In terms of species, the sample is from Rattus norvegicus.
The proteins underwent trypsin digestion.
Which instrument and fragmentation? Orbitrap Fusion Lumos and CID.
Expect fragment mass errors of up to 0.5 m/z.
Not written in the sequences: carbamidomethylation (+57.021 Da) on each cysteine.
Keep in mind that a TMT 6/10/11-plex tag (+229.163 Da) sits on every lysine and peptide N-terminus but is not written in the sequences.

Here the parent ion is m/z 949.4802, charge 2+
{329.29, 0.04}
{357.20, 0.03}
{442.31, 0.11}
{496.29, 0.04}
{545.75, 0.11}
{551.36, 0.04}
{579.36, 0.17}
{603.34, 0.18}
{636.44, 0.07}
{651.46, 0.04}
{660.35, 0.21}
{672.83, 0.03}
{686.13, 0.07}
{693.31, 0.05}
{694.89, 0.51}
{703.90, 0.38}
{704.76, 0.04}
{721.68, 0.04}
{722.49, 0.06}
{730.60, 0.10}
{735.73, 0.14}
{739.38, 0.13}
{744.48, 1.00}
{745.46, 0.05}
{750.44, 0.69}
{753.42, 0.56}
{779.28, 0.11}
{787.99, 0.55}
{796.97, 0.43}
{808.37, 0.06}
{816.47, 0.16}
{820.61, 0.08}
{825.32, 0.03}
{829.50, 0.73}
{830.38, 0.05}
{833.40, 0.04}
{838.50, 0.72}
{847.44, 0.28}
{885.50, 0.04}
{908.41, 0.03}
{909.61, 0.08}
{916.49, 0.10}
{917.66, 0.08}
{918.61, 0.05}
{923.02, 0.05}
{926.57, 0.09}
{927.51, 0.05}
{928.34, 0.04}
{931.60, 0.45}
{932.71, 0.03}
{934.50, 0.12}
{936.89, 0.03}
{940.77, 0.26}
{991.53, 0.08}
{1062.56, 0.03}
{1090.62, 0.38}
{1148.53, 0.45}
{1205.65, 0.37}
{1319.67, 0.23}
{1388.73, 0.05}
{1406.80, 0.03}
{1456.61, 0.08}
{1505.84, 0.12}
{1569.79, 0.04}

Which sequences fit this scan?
{"VIHGNPSGVDNSVSTW": 0.99}

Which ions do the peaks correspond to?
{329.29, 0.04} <b1>
{357.20, 0.03} <?>
{442.31, 0.11} <b2>
{496.29, 0.04} <b8²⁺>
{545.75, 0.11} <b9²⁺>
{551.36, 0.04} <a3>
{579.36, 0.17} <b3 or y5>
{603.34, 0.18} <b10²⁺>
{636.44, 0.07} <b4>
{651.46, 0.04} <?>
{660.35, 0.21} <b11²⁺>
{672.83, 0.03} <?>
{686.13, 0.07} <?>
{693.31, 0.05} <y6>
{694.89, 0.51} <?>
{703.90, 0.38} <b12²⁺>
{704.76, 0.04} <?>
{721.68, 0.04} <?>
{722.49, 0.06} <a5>
{730.60, 0.10} <?>
{735.73, 0.14} <?>
{739.38, 0.13} <?>
{744.48, 1.00} <?>
{745.46, 0.05} <?>
{750.44, 0.69} <b5>
{753.42, 0.56} <b13²⁺>
{779.28, 0.11} <?>
{787.99, 0.55} <?>
{796.97, 0.43} <b14²⁺>
{808.37, 0.06} <y7>
{816.47, 0.16} <?>
{820.61, 0.08} <?>
{825.32, 0.03} <?>
{829.50, 0.73} <b6-H2O>
{830.38, 0.05} <?>
{833.40, 0.04} <?>
{838.50, 0.72} <?>
{847.44, 0.28} <b6>
{885.50, 0.04} <?>
{908.41, 0.03} <?>
{909.61, 0.08} <?>
{916.49, 0.10} <b7-H2O>
{917.66, 0.08} <?>
{918.61, 0.05} <?>
{923.02, 0.05} <?>
{926.57, 0.09} <?>
{927.51, 0.05} <?>
{928.34, 0.04} <?>
{931.60, 0.45} <?>
{932.71, 0.03} <?>
{934.50, 0.12} <b7>
{936.89, 0.03} <?>
{940.77, 0.26} <prec-H2O²⁺>
{991.53, 0.08} <b8>
{1062.56, 0.03} <a9>
{1090.62, 0.38} <b9>
{1148.53, 0.45} <y11>
{1205.65, 0.37} <b10>
{1319.67, 0.23} <b11 or y13>
{1388.73, 0.05} <b12-H2O>
{1406.80, 0.03} <b12>
{1456.61, 0.08} <y14>
{1505.84, 0.12} <b13>
{1569.79, 0.04} <y15>

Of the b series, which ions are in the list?
b1, b2, b4, b5, b6, b7, b8, b9, b10, b11, b12, b13 and b14.

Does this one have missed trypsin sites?
Missed cleavages: none.

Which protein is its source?
Mevalonate kinase (Mvk, P17256), residues 195 to 210.

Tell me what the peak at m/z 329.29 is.
m/z 329.29 is assigned as b1, that is, the first residue (V), charge 1+.